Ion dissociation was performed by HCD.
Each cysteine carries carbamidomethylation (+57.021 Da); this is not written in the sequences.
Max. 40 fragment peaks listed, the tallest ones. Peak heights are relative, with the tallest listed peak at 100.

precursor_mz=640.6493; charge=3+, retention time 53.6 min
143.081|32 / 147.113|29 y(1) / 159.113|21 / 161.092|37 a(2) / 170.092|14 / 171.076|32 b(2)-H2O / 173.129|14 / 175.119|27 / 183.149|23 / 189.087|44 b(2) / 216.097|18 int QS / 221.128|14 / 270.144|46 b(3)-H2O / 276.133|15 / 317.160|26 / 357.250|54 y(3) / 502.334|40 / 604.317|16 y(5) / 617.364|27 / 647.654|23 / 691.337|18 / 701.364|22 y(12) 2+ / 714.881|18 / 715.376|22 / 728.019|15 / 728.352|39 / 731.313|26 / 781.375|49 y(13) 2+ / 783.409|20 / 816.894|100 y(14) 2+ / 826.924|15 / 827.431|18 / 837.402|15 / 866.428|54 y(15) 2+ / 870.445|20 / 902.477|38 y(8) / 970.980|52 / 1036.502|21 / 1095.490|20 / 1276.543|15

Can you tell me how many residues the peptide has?
17 residues in total.

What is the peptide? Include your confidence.
STVACIDRN[Deamidated]GLQSCPIK - 95%; else STVACIDRNGLQ[Deamidated]SCPIK - 5%
The doubt is over which residue is modified.